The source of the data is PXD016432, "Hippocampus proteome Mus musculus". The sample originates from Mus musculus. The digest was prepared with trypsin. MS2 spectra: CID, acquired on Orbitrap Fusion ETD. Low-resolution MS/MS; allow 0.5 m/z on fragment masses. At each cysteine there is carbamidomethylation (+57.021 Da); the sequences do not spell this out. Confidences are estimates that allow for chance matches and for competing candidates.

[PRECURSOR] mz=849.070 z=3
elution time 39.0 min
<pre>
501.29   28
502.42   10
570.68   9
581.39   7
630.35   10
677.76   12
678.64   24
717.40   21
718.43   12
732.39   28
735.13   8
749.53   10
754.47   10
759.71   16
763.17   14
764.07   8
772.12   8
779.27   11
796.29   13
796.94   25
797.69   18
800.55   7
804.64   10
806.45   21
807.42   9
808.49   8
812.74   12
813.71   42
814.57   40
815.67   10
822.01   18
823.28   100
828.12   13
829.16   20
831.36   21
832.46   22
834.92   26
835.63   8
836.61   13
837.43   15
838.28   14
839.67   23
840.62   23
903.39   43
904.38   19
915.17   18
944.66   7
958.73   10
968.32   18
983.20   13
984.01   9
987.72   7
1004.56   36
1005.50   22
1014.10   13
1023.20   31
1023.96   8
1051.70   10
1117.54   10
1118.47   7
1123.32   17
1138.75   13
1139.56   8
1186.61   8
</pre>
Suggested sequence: [Carbamyl]-IISSHGCKVDNSSLTGESEPQTR
Assignment confidence: less likely, 35%
Neutral mass: 2544.188 Da
Annotation: 501.29 -> y4, 630.35 -> y5, 717.40 -> y6, 903.39 -> y8, 1004.56 -> y9, 1117.54 -> y10, 983.20 -> y18++, 1051.70 -> y19++, 1138.75 -> y21++, 581.39 -> b5, 822.01 -> b15++, 915.17 -> b17++, 958.73 -> b18++, 1023.20 -> b19++, 502.42 -> y4 isotope, 718.43 -> y6 isotope, 904.38 -> y8 isotope, 1005.50 -> y9 isotope, 1118.47 -> y10 isotope